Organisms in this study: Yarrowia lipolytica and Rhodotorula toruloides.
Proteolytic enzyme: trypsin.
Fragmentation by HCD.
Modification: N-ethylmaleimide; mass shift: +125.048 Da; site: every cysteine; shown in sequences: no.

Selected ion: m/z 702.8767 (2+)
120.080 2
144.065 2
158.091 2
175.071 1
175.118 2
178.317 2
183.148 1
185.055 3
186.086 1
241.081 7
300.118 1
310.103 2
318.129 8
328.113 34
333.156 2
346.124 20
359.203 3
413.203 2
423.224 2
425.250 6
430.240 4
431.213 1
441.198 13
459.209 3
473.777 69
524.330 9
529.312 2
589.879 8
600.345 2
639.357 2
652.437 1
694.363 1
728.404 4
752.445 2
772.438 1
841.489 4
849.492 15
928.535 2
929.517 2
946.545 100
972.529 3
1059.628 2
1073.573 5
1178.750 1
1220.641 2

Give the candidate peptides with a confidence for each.
(+42.01)-TDSLPPIDHLVR (confident)

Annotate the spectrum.
144.07,b1
158.09,y1-NH3
175.12,y1
241.08,b2-H2O
318.13,a3
328.11,b3-H2O
346.12,b3
413.20,int(DSLP)
423.22,int(PPID)
425.25,y7 2+
431.21,a4
441.20,b4-H2O
459.21,b4
473.78,y8 2+
524.33,y4
639.36,y5
694.36,p-NH3 2+
752.45,y6
849.49,y7
928.54,y8-H2O
929.52,y8-NH3
946.55,y8
1059.63,y9
Probably co-isolated: NAFTMLQAVAPSR [z=2] - b2 186.09, b3 333.16, y3 359.20, y4 430.24, y5 529.31, y6 600.35, y7 728.40, y8 841.49, y9 972.53, y10 1073.57, y11 1220.64